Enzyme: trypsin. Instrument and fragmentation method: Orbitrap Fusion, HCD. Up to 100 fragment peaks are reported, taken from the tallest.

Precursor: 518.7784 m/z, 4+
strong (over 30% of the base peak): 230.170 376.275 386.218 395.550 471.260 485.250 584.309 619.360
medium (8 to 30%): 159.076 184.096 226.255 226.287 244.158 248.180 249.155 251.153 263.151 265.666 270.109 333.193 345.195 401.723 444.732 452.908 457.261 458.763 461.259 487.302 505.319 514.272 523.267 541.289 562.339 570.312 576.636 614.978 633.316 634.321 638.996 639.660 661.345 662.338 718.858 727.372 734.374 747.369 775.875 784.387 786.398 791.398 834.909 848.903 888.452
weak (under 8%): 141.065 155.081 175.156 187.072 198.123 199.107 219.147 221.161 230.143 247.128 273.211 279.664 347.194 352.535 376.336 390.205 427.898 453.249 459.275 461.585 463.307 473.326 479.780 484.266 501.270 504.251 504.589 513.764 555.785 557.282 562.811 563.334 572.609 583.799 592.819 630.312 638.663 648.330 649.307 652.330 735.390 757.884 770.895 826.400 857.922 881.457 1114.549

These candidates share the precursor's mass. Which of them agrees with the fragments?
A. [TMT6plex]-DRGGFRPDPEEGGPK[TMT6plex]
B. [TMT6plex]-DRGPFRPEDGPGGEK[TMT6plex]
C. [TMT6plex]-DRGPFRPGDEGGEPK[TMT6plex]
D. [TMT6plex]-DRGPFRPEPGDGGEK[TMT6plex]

Answer: D, [TMT6plex]-DRGPFRPEPGDGGEK[TMT6plex]. Looking at matched b and y ions, we get 10 for A, 25 for B, 14 for C and 27 for D.

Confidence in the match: 0.99
Identified fragments:
155.08	internal GP
159.08	internal GE-CO
187.07	internal GE
230.17	whole tag
244.16	y2-H2O²⁺
251.15	b2²⁺
270.11	internal PGD
279.66	b3²⁺
345.20	b1
352.54	b7³⁺
376.28	y1
395.55	b8³⁺
401.72	b5²⁺
427.90	b9³⁺
444.73	y7²⁺
471.26	b6-NH3²⁺
479.78	b6²⁺
484.27	b2-NH3
485.25	b11³⁺
487.30	y2-H2O
504.25	b12³⁺
504.59	b12³⁺ iso1
505.32	y2
514.27	p-H2O⁴⁺
523.27	b13³⁺
541.29	b3-NH3
562.34	y3
576.64	y14³⁺
584.31	b8-NH3²⁺
592.82	b8²⁺
619.36	y4
661.35	b10-NH3²⁺
718.86	b11-NH3²⁺
727.37	b11²⁺
734.37	y5
747.37	b12-NH3²⁺
757.88	y12²⁺
775.88	b13-NH3²⁺
784.39	b13²⁺
786.40	y13²⁺
791.40	y6
848.90	b14²⁺
888.45	y7
1114.55	y9